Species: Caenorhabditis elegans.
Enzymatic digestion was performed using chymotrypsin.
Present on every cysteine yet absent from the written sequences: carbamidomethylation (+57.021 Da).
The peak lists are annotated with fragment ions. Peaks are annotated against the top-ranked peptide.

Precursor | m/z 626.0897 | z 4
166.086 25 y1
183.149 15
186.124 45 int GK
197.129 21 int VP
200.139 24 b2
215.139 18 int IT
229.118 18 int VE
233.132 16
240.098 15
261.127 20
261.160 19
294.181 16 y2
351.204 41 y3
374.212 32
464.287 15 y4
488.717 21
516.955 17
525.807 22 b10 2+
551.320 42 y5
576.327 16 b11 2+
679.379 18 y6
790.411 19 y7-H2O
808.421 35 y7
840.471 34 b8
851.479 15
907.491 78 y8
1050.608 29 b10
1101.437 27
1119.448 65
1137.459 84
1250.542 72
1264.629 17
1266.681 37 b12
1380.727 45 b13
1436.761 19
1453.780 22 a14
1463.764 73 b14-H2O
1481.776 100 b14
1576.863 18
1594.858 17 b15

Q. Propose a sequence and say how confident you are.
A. {"AKVDGNRVPITDNTIVEQSLGKF": "99%"}

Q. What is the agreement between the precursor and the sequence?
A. m/z (calc) = 626.0894; error = +0.5 ppm.

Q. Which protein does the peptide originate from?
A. Large ribosomal subunit protein uL30 (rpl-7, O01802), residues 156 to 178.

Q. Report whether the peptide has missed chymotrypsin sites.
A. 1, after L20.